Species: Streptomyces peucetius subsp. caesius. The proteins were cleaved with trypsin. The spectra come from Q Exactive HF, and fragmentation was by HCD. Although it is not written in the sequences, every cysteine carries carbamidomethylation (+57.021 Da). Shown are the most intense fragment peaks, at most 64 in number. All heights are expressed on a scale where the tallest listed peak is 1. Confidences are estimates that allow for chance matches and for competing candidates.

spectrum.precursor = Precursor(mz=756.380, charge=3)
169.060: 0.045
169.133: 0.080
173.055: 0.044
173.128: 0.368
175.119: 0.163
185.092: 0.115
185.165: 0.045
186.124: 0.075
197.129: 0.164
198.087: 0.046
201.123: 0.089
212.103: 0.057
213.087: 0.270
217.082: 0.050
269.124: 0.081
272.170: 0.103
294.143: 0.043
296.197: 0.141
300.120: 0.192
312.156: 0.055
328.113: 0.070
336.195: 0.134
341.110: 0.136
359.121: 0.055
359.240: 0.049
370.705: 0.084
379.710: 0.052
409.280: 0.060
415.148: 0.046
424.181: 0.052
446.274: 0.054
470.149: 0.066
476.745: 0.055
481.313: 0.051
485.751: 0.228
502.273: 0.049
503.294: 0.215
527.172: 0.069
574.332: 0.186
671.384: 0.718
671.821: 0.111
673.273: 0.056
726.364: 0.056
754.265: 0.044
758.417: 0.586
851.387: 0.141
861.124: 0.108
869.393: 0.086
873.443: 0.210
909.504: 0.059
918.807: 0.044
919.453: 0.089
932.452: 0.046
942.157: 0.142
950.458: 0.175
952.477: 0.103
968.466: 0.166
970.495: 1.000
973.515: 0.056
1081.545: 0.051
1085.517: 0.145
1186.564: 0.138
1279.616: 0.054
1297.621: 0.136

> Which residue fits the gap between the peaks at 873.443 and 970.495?
The separation is 97.052, consistent with proline (P) at residue mass 97.053.

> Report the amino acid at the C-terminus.
Arginine (R)

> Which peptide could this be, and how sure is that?
EGGDEGKPVVLTDPDSPAGSALR [99%]

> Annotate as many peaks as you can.
970.495 = y10, 671.384 = y7, 758.417 = y8, 213.087 = internal DP, 485.751 = y10++, 503.294 = y5, 873.443 = y9, 300.120 = internal PDS, 574.332 = y6, 950.458 = b10-H2O, 968.466 = b10, 197.129 = internal PV, 175.119 = y1, 1085.517 = y11, 851.387 = b9-H2O, 296.197 = internal PVV, 1186.564 = y12, 1297.621 = b13, 341.110 = b4-H2O, 336.195 = y7++, 185.092 = internal SP, 952.477 = y10-H2O, 869.393 = b9, 370.705 = y8-H2O++, 169.133 = internal PV-CO, 186.124 = internal GK, 328.113 = internal DPD, 527.172 = b6-H2O, 470.149 = b5-H2O, 409.280 = internal PVVL, 673.273 = b7, 359.121 = b4, 476.745 = y10-H2O++, 1279.616 = b13-H2O, 446.274 = y4, 379.710 = y8++, 1081.545 = b11, 217.082 = internal TD, 359.240 = y3, 415.148 = internal DPDS, 169.060 = b2-H2O, 173.055 = internal GD

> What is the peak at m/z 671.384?
The m/z 671.384 peak is y7, meaning the last 7 residues (PAGSALR), charge 1+.

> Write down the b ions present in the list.
b4, b7, b9, b10, b11 and b13.